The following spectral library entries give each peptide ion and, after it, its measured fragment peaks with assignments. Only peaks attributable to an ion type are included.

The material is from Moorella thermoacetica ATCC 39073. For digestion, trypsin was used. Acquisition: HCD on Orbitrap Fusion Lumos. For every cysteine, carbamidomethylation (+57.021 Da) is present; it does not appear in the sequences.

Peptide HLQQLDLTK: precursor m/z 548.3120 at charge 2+
110.0716 100 imm. H
129.1024 73 y1-H2O
130.0865 29 y1-NH3
147.1129 51 y1
223.1551 75 a2
229.1181 9 LD internal
230.1501 10 y2-H2O
242.1506 9 LQ internal
248.1612 39 y2
251.1504 92 b2
257.1247 9 QQ internal
361.1980 20 b3-H2O
361.2467 21 y3
476.2736 12 y4
507.2702 24 b4
539.3113 8 precursor-H2O++
539.8044 9 precursor-NH3++
589.3618 10 y5
620.3500 11 b5
735.3788 66 b6
827.4633 20 y7-H2O
828.4526 29 y7-NH3
845.4704 38 y7
848.4763 22 b7
931.5000 10 b8-H2O
958.5604 43 y8
Confidence: 99%

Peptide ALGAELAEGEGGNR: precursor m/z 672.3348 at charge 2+
157.1335 47 a2
175.1191 41 y1
185.1279 28 b2
242.1500 53 b3
258.1083 19 GAE internal
313.1878 14 b4
403.2068 29 y4
442.2304 24 b5
589.2684 56 y6
718.3098 54 y7
789.3457 100 y8
902.4351 52 y9
1031.4767 41 y10
1159.5336 55 y12
Confidence: 99%